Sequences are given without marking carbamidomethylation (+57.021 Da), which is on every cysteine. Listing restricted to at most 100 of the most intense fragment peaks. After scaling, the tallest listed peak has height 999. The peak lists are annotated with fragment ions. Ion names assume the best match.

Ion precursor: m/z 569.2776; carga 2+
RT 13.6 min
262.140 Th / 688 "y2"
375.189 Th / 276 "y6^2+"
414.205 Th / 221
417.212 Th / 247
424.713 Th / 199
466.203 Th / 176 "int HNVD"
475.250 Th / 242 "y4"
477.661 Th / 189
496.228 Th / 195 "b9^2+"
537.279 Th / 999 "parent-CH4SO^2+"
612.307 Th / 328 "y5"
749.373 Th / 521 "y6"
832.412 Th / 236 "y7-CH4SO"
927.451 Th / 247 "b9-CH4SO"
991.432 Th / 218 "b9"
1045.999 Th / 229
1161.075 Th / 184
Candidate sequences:
#1 GAIM(ox)HHNVDK | confident
Mods: oxidation on M4
Precursor error: +0.9 ppm
Share of listed intensity explained: 76%
Cleavages seen: 5 of 9
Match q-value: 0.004
Protein's organism: Aquifex aeolicus
Precursor neutral mass: 1136.541 Da
Cleavage: one end was not made by the enzyme
Order not shown by the fragments: G1-M4, N7-V8

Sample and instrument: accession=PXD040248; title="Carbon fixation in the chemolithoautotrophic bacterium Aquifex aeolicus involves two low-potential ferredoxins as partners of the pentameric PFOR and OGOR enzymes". Sample source (organism): Aquifex aeolicus. The sample: strain: VF5; material: cells; medium: SME mineral medium with thiosulfate under H2/CO2; time: late exponential phase; extract: total protein extract (5% SDS), S-Trap digestion. For digestion, trypsin was used. The spectra come from Q Exactive, and fragmentation was by HCD.